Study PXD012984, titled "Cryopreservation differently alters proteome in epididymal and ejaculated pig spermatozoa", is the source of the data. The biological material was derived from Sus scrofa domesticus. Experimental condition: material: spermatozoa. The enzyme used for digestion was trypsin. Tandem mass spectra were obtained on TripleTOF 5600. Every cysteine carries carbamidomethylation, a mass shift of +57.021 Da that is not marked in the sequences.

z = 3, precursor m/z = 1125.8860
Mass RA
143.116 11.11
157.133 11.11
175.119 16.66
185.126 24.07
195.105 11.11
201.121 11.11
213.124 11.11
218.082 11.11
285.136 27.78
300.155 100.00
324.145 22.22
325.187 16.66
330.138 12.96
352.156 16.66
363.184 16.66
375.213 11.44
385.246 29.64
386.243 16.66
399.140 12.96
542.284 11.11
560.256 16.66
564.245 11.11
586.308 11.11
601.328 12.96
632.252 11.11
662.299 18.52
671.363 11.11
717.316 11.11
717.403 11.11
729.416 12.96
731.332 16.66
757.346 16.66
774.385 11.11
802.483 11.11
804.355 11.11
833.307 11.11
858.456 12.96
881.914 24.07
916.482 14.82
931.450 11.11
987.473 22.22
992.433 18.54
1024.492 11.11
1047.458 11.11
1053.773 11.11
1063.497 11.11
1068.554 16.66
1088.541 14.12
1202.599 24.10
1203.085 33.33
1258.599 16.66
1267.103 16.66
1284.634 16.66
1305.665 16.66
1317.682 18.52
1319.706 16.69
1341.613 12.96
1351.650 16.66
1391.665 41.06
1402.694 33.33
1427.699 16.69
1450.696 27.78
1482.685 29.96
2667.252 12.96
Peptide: LADLCTGLQGFLIFHSFGGGTGSGFASLLM[Oxidation]ER 90%
Modifications: oxidation on M30
Elemental formula: C151H231N39O45S2
Precursor error: -2.0 ppm
Intensity explained: 27%
Bond coverage: 8 of 31
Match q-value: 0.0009
Order not fixed by the main ion series: L1-A2, L4-T6, L8-Q9, G10-I13, F14-G20, T21-E31
Ions assigned: 300.155: b3, 385.246: int ASLL, 1202.599: y23^2+, 185.126: b2, 987.473: y19^2+, 175.119: y1, 731.332: b7, 1284.634: y12, 1351.650: y26^2+, 1088.541: b21-NH3^2+, 1341.613: b27-NH3^2+, 157.133: a2